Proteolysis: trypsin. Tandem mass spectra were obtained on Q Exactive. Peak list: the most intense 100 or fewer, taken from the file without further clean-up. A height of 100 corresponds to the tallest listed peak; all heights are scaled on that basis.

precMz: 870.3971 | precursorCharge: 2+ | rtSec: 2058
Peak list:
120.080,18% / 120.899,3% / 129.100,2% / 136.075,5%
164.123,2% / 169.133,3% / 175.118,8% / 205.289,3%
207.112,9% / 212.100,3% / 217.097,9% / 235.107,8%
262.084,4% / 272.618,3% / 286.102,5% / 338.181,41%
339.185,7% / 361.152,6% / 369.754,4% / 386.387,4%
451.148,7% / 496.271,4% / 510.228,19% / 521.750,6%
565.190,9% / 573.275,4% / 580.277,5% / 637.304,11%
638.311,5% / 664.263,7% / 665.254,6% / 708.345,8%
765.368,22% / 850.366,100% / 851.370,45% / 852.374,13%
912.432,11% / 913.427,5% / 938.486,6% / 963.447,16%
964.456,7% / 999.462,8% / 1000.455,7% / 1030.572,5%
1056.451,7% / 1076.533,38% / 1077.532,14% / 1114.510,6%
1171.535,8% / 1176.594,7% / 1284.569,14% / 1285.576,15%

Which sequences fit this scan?
- SSEM(ox)NVLIPQDGDYR (confident, 99%)

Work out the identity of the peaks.
850.366: y7
851.370: y7 iso1
338.181: y2
1076.533: y9
510.228: y4
963.447: y8
1077.532: y9 iso1
852.374: y7 iso2
565.190: b5
175.118: y1
664.263: b6
451.148: b4
964.456: y8 iso1
339.185: y2 iso1
361.152: M(ox)NV internal
286.102: b3-H2O
136.075: imm. Y
262.084: M(ox)N internal